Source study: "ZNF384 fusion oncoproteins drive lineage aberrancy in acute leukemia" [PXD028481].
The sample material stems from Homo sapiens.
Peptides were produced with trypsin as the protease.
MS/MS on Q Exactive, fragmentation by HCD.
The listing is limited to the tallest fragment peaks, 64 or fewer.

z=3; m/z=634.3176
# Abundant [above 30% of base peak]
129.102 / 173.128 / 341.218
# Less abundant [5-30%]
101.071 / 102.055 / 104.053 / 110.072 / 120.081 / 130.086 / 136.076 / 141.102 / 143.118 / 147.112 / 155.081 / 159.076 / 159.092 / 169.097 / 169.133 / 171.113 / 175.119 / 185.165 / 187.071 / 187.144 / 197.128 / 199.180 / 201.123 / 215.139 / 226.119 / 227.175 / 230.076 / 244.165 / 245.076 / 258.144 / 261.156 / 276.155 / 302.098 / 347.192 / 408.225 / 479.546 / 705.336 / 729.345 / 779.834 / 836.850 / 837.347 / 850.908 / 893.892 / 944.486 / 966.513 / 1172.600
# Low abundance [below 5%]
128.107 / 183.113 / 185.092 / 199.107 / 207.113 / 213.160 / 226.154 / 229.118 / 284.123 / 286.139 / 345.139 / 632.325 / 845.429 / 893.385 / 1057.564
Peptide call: SLGGDEGLDITQDMKPPK
Certainty: fairly confident, 90%
PTMs: none | Precursor mass error: +3.2 ppm | Bond coverage: 8 of 17 | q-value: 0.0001 | Protein's organism: Homo sapiens | Neutral mass: 1899.931 Da | Residues whose order the peaks leave open: S1-L2, G4-L8, T11-K15
Marked peaks: a2 (173.13), y3 (341.22), y1-H2O (129.10), y1 (147.11), b2 (201.12), immonium E (102.06), y2 (244.17), y1-NH3 (130.09), y8 (944.49), immonium M (104.05), b3 (258.14), y10 (1172.60), int(GGD) (230.08), immonium Q (101.07), y3^2+ (171.11), int(IT-H2O) (197.13), y16^2+ (850.91), int(IT) (215.14), b8 (729.35), int(DE) (245.08), int(IT-CO) (187.14), int(EG-CO) (159.08), int(EG) (187.07), int(GDE) (302.10), int(GLD) (286.14), int(TQD) (345.14), b2-H2O (183.11), y2-H2O (226.15), int(LD) (229.12), y9 (1057.56)